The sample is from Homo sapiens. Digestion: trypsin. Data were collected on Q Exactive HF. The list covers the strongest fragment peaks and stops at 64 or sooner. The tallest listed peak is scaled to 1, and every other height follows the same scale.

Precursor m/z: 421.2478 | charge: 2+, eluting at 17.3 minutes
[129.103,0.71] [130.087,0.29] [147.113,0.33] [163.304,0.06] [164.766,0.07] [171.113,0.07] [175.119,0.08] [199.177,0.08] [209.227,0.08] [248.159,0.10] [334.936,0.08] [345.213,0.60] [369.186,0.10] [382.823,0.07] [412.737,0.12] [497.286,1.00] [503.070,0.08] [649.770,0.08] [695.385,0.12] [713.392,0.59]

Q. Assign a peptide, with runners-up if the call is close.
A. KPRDPTK (0.98)

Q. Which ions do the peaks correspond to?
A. 497.286: b4, 129.103: y1-H2O, 345.213: y3, 713.392: y6, 147.113: y1, 130.087: y1-NH3, 695.385: b6, 412.737: precursor-NH3++, 369.186: internal PRD, 248.159: y2